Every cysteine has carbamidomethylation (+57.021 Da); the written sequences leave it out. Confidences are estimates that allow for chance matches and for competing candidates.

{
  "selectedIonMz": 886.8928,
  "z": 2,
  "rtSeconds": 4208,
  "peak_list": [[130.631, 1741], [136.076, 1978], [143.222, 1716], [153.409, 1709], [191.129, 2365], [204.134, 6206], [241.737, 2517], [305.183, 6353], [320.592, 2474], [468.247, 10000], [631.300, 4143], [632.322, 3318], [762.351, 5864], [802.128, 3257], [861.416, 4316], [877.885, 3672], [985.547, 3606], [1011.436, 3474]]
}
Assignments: 204.134 = y2 +GK, 305.183 = y3 +T, 468.247 = y4 +Y, 762.351 = y6 +MY, 861.416 = y7 +V, 1011.436 = b10, 877.885 = prec-18^2, 136.076 = Y immonium
Top hit: EGSGCHNVAVMYYTGK, probable, 90%
Modifications: only the fixed ones
Calculated monoisotopic mass: 1771.7658 Da
Precursor error: +3.0 ppm
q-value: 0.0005
Source protein: Putative beta-lactamase HcpD (hcpD, Q9ZMS0)
Position in protein: 239-254
Protein's organism: Helicobacter pylori
Neutral mass: 1771.771 Da
Order taken from the database: E1-A9, M11-Y12, G15-K16

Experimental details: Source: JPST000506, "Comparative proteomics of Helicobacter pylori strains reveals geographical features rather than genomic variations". Sample details: organism: Helicobacter pylori. Digestion protease: trypsin.